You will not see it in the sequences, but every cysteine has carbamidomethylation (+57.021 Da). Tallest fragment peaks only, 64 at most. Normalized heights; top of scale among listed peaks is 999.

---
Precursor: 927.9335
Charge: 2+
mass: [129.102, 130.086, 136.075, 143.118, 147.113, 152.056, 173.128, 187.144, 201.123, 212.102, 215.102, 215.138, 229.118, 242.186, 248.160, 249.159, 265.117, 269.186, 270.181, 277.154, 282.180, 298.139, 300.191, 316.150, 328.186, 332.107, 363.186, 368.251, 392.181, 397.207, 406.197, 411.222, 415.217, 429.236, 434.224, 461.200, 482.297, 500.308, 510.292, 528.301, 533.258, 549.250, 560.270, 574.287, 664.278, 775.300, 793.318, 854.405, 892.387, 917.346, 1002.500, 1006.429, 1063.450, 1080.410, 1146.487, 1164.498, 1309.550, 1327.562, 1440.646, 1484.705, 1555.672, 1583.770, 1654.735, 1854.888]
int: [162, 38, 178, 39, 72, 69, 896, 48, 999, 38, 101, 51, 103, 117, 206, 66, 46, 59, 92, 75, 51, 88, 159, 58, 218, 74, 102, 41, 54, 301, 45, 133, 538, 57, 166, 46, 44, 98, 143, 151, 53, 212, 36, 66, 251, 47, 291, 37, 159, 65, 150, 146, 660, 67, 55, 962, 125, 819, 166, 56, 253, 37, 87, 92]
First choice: SIVDLYTGNVEDDADTK
Match probability: 99%
Elemental formula: C78H123N19O33; Share of listed intensity explained: 83%; Backbone bonds with an ion: 15 of 16; Species: Mus musculus; Order not shown by the fragments: S1-I2
Fragment assignments:
  129.10 y1-H2O
  130.09 y1-NH3
  136.08 Imm-Y
  147.11 y1
  173.13 a2
  201.12 b2
  215.10 internal VD
  229.12 internal DL
  248.16 y2
  249.16 internal LY-CO
  265.12 internal YT
  277.15 internal LY
  282.18 b3-H2O
  300.19 b3
  328.19 internal IVD
  363.19 y3
  392.18 internal DLY
  397.21 b4-H2O
  415.22 b4
  434.22 y4
  500.31 a5
  510.29 b5-H2O
  528.30 b5
  549.25 y5
  664.28 y6
  793.32 y7
  892.39 y8
  1006.43 y9
  1063.45 y10
  1146.49 y11-H2O
  1164.50 y11
  1309.55 y12-H2O
  1327.56 y12
  1440.65 y13
  1555.67 y14
  1654.74 y15

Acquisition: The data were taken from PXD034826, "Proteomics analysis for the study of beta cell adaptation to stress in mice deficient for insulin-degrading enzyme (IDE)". The sample derives from Mus musculus. The proteins were cleaved with trypsin. MS used: timsTOF. Processing: isotope clusters collapsed and converted to charge 1; other peaks left as measured.